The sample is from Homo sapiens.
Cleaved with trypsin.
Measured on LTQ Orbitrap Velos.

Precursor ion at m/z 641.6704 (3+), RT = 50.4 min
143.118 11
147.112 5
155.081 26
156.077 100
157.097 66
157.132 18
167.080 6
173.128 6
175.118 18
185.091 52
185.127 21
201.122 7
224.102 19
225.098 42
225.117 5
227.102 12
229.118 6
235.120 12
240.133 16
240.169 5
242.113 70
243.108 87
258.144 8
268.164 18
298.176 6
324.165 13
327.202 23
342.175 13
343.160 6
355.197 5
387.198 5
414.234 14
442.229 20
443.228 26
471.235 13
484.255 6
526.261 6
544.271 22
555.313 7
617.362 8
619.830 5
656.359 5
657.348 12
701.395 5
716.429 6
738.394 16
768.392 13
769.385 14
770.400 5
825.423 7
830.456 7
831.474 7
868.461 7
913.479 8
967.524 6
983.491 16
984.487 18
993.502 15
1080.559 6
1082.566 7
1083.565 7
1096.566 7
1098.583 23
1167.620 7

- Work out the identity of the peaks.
  y1 at 156.077, y2 at 243.108, b3 at 242.113, a2 at 157.097, b2 at 185.091, y2-H2O at 225.098, y4 at 443.228, PG internal at 155.081, a4 at 327.202, y11 at 1098.583, y5 at 544.271, PSTGV internal at 442.229, b3-H2O at 224.102, PGL internal at 268.164, TGV-H2O internal at 240.133, y3 at 342.175, FSVH internal at 471.235, y3-H2O at 324.165, HP internal at 235.120, TGV internal at 258.144, TV internal at 201.122, b8 at 825.423, PSTGVI internal at 555.313, PSTG internal at 343.160, TV-CO internal at 173.128, b2-H2O at 167.080, y11-H2O at 1080.559, b5-H2O at 484.255, y5-H2O at 526.261, b4 at 355.197

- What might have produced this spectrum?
  SPGLFSVHPSTGVITTVSH - 99%

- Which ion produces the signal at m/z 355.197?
  The ion b4 gives the peak at m/z 355.197; it corresponds to the first 4 residues (SPGL), charge 1+.

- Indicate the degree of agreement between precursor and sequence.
  Since the calculated m/z is 641.6705, the error works out to -0.2 ppm.

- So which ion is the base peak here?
  The peak at m/z 156.077 is assigned to y1, which represents the last residue (H), charge 1+.

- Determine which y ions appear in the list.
  y1, y2, y3, y4, y5 and y11.